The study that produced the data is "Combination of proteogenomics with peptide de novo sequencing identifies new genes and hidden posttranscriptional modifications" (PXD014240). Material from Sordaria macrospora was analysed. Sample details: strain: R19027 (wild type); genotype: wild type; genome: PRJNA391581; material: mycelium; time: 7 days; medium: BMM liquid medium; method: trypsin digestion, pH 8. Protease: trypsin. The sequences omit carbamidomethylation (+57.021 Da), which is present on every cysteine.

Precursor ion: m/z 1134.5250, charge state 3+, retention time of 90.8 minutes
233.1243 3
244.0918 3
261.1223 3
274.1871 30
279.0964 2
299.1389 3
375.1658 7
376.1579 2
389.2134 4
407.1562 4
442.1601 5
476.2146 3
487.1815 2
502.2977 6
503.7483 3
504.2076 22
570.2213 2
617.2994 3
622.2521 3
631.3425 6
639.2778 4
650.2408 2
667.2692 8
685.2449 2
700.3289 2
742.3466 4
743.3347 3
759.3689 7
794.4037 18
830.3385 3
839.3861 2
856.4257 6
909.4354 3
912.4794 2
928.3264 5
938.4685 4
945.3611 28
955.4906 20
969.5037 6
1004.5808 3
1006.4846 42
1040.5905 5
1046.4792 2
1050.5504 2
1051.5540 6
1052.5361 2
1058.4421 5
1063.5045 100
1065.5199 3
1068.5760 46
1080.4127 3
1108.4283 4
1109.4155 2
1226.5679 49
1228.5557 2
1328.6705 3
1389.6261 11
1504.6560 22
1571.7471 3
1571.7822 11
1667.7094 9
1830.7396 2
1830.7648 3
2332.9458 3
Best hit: LVGVEM[Oxidation]NPVLPYNEYYDYYGPDYELDVR, 0.99
Modified residues: oxidation on M6
Calculated mass: 3400.5486 Da
Precursor mass error: +1.3 ppm
Intensity explained: 80%
Cleavages seen: 17 of 27
Observed mass: 3400.553 Da
Order not shown by the fragments: L1-N7, P11-E14, V27-R28
Interpreted peaks:
233.1243 3 unknown
244.0918 3 internal NE
261.1223 3 internal PY
274.1871 30 y2+
279.0964 2 internal YD
299.1389 3 unknown
375.1658 7 internal PYN
376.1579 2 unknown
389.2134 4 y3+
407.1562 4 internal YNE
442.1601 5 internal YYD
476.2146 3 unknown
487.1815 2 unknown
502.2977 6 y4+
503.7483 3 y8++
504.2076 22 internal PYNE
570.2213 2 internal YNEY
617.2994 3 unknown
622.2521 3 unknown
631.3425 6 y5+
639.2778 4 unknown
650.2408 2 unknown
667.2692 8 internal PYNEY
685.2449 2 unknown
700.3289 2 unknown
742.3466 4 b7-NH3+
743.3347 3 unknown
759.3689 7 b7+
794.4037 18 y6+
830.3385 3 internal PYNEYY
839.3861 2 unknown
856.4257 6 b8+
909.4354 3 y7+
912.4794 2 unknown
928.3264 5 unknown
938.4685 4 b9-NH3+
945.3611 28 unknown
955.4906 20 b9+
969.5037 6 unknown
1004.5808 3 b10-CH4SO+
1006.4846 42 y8+
1040.5905 5 unknown
1046.4792 2 y9-NH3+
1050.5504 2 unknown
1051.5540 6 b10-NH3+
1052.5361 2 unknown
1058.4421 5 unknown
1063.5045 100 y9+
1065.5199 3 unknown
1068.5760 46 b10+
1080.4127 3 unknown
1108.4283 4 unknown
1109.4155 2 unknown
1226.5679 49 y10+
1228.5557 2 unknown
1328.6705 3 unknown
1389.6261 11 y11+
1504.6560 22 y12+
1571.7471 3 unknown
1571.7822 11 b14+
1667.7094 9 y13+
1830.7396 2 unknown
1830.7648 3 unknown
2332.9458 3 unknown